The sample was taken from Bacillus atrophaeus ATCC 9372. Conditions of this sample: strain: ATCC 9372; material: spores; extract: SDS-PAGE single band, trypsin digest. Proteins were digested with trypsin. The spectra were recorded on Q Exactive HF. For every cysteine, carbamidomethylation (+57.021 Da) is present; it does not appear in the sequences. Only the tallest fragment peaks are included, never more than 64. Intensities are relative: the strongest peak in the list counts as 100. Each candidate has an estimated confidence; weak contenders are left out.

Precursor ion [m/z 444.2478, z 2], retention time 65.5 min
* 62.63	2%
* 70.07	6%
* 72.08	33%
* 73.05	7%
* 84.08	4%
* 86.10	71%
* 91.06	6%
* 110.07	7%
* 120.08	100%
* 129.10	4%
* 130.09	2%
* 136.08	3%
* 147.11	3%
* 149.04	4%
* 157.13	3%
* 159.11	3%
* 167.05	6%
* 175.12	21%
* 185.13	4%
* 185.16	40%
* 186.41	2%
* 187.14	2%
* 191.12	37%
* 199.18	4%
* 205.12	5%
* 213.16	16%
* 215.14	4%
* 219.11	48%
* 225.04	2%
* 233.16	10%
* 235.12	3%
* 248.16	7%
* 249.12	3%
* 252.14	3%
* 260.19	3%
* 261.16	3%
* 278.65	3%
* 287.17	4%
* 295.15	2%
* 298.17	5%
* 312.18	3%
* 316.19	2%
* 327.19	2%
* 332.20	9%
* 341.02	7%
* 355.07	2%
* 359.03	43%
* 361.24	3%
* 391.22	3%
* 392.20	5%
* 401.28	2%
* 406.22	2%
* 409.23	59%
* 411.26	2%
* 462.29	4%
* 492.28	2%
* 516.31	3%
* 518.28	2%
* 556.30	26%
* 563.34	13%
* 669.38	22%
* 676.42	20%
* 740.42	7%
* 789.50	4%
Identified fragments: y1 (175.12), y2 (312.18), y3 (409.23), y4 (556.30), y4 2+ (278.65), y5 (669.38), y6 (740.42), b2 (219.11), b3 (332.20), y2-NH3 (295.15), y3-H2O (391.22), y3-NH3 (392.20), a2 (191.12), internal-AL-CO (157.13), internal-AL (185.13), internal-LF-CO (233.16), internal-PH (235.12), internal-LF (261.16), Imm-P (70.07), Imm-L/I (86.10), Imm-H (110.07), Imm-F (120.08)
Best candidate: FALFPHR (confidence 99%)
Elemental formula: C44H62N12O8
Calculated mass: 886.4814 Da
Bond coverage: 6 of 6
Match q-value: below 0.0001
From protein: Quaternary amine transport ATP-binding protein (BATR1942_20135, A0ABM5M468)
Looks chimeric with: VLITTLTK, 2+, precursor 444.79. Ions: y1 (147.11), b2 (213.16), y2 (248.16), y3 (361.24), y4 (462.29), y5 (563.34), y6 (676.42), y7 (789.50)